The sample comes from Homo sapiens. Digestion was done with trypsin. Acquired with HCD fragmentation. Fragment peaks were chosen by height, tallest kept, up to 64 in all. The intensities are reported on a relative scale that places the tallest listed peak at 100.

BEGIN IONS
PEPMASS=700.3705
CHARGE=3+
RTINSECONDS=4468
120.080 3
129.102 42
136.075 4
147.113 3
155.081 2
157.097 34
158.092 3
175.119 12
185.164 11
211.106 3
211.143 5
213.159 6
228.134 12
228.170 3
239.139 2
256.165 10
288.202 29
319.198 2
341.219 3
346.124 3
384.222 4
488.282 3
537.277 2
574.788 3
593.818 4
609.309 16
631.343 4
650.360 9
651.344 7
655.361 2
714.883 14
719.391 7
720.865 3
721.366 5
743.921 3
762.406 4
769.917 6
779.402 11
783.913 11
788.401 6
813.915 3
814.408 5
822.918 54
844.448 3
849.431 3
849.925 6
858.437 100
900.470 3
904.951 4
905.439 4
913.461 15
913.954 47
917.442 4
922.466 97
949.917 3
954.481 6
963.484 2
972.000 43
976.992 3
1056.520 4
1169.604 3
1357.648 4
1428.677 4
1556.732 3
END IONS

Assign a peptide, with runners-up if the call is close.
* [+43.0058]-LVQASEELLREHYAELR (confidence 0.99)

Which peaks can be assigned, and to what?
175.119 = y1; 288.202 = y2; 488.282 = y4; 651.344 = y5; 788.401 = y6; 917.442 = y7; 537.277 = y8^2+; 593.818 = y9^2+; 650.360 = y10^2+; 714.883 = y11^2+; 779.402 = y12^2+; 822.918 = y13^2+; 858.437 = y14^2+; 922.466 = y15^2+; 972.000 = y16^2+; 157.097 = b1; 256.165 = b2; 384.222 = b3; 913.461 = b8; 158.092 = y1-NH3; 1056.520 = y8-NH3; 1169.604 = y9-NH3; 813.915 = y13-H2O^2+; 814.408 = y13-NH3^2+; 849.431 = y14-H2O^2+; 849.925 = y14-NH3^2+; 913.954 = y15-NH3^2+; 963.484 = y16-NH3^2+; 954.481 = b16-NH3^2+; 129.102 = a1; 228.170 = a2; 228.134 = internal VQ; 346.124 = internal SEE; 136.075 = Y immonium

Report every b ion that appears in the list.
b1, b2, b3 and b8.